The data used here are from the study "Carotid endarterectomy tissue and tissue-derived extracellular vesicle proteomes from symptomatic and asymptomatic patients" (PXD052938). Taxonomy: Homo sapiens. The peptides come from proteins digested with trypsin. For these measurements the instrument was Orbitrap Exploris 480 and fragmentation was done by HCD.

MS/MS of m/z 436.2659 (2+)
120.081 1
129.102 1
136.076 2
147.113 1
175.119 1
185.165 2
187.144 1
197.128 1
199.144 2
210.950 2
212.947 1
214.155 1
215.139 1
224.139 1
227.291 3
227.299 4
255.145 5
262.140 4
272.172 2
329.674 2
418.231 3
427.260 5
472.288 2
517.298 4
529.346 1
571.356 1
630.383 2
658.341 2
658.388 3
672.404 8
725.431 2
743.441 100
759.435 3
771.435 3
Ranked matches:
1) QLIVGVN(+0.98)K: 0.90
Modifications: deamidation on N7
Mass error: -0.3 ppm
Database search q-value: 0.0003
Residues the ladder does not order: Q1-L2, G5-V6
Peak assignments: 129.102 is y1-18, 147.113 is y1, 214.155 is a2, 224.139 is b2-18, 262.140 is y2, 418.231 is y4, 427.260 is precursor-18^2, 517.298 is y5, 630.383 is y6